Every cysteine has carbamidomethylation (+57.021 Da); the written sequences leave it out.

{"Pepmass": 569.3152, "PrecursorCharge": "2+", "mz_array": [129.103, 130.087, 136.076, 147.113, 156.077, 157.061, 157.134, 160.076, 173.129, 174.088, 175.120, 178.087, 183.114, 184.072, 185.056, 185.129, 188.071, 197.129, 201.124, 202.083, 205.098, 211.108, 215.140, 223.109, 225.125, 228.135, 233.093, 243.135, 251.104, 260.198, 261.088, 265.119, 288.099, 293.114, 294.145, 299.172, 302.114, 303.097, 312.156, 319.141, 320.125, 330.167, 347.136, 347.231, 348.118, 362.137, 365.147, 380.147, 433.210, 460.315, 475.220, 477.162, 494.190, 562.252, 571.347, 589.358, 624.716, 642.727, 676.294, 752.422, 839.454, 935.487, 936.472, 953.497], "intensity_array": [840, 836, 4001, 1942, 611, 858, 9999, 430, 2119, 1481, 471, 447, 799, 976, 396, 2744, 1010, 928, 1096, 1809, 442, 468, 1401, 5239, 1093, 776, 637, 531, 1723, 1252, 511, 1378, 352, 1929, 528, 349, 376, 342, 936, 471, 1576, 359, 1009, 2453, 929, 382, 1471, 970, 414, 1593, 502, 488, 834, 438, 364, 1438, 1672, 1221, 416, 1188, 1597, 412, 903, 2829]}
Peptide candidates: {"ALNSYELSIK": "99%"}
Calculated mass: 1136.6077 Da; Error: +7.1 ppm; Matched intensity: 80%; Bond coverage: 8 of 9; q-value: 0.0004; Species: Mytilus galloprovincialis; Order not fixed by the main ion series: A1-L2
Labelled peaks:
y(1)-18: 129.10
y(1)-17: 130.09
imm(Y): 136.08
y(1): 147.11
a(2): 157.13
internal-LS-28: 173.13
internal-NS-28: 174.09
internal-LS-18: 183.11
internal-NS-18: 184.07
b(2): 185.13
internal-LS: 201.12
internal-NS: 202.08
internal-EL-28: 215.14
internal-SY-28: 223.11
internal-EL-18: 225.13
internal-LN: 228.14
internal-SY-18: 233.09
internal-EL: 243.14
internal-SY: 251.10
y(2): 260.20
internal-YE-28: 265.12
internal-YE: 293.11
b(3): 299.17
internal-ELS-18: 312.16
internal-ELS: 330.17
internal-NSY-18: 347.14
y(3): 347.23
internal-SYE-18: 362.14
internal-NSY: 365.15
internal-SYE: 380.15
y(4): 460.32
internal-NSYE: 494.19
y(5)-18: 571.35
y(5): 589.36
y(6): 752.42
y(7): 839.45
y(8)-18: 935.49
y(8)-17: 936.47
y(8): 953.50

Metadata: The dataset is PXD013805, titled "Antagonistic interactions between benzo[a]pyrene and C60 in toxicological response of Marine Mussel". Sample: Mytilus galloprovincialis. Digestion of the proteins employed trypsin. Spectra were acquired on LTQ Orbitrap Velos.